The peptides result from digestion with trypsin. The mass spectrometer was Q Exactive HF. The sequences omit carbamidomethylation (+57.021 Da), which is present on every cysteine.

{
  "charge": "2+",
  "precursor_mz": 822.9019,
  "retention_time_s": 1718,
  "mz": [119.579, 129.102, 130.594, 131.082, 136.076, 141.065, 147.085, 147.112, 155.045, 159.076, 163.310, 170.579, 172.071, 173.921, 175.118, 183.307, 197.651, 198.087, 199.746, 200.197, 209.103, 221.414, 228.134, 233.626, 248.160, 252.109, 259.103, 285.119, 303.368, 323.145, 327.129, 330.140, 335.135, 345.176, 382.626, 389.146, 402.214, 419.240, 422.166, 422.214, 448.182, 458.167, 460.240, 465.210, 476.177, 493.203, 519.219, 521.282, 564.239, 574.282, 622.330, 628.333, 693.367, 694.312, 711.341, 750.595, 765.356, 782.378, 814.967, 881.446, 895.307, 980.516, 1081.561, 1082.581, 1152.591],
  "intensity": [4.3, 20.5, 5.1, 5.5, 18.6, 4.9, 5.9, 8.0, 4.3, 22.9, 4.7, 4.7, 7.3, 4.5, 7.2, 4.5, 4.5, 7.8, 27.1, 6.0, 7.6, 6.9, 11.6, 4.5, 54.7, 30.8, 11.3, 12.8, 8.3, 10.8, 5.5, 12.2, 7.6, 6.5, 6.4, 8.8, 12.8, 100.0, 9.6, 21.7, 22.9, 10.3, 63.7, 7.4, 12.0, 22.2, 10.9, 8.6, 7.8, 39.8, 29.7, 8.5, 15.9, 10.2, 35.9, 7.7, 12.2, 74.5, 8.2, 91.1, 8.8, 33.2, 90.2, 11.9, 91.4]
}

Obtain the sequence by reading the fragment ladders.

Since the precursor at m/z 822.9019 has charge 2+, its neutral mass is 1643.789 Da.

Start at 19.018 (water plus a proton) and follow the y series from the C-terminus:
y1 147.112: +128.094 = K
y2 248.160: +101.048 = T
y4 460.240: +212.080 = possibly D + P (order not shown)
y5 574.282: +114.042 = N
y6 711.341: +137.059 = H
y7 782.378: +71.037 = A
y8 881.446: +99.068 = V
y9 980.516: +99.070 = V
y10 1081.561: +101.045 = T
y11 1152.591: +71.030 = A
Remainder from the last y ion to MH+: 492.21 = an unresolved gap

Stepping through the b ions from the N-terminus, beginning from a proton (1.007):
b2 159.076: +158.069 = possibly A + S, or G + T (order not shown)
b4 330.140: +171.064 = possibly G + N (order not shown)
b5 493.203: +163.063 = Y
b6 564.239: +71.036 = A

From these steps alone: {158.069}{171.064}YATVVAHN{212.080}TK.

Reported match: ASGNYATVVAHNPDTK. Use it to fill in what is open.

Gap 158.069 -> AS (158.069)
Gap 171.064 -> GN (171.064)
Gap 212.080 -> PD (212.080)
Its calculated mass is 1643.790 Da, and the precursor gives 1643.789.

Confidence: 0.99
Peak assignments: 129.102: y1-H2O, 131.082: a2, 136.076: imm. Y, 141.065: b2-H2O, 147.112: y1, 159.076: b2, 172.071: int GN, 198.087: b3-H2O, 209.103: int AH, 248.160: y2, 252.109: int HN, 259.103: int SGN, 323.145: int AHN, 327.129: int NPD, 330.140: b4, 335.135: int GNY, 345.176: y3-H2O, 422.166: int SGNY, 422.214: int VAHN, 460.240: y4, 465.210: a5, 476.177: b5-NH3, 493.203: b5, 564.239: b6, 574.282: y5, 694.312: y6-NH3, 711.341: y6, 765.356: y7-NH3, 782.378: y7, 881.446: y8, 980.516: y9, 1081.561: y10, 1152.591: y11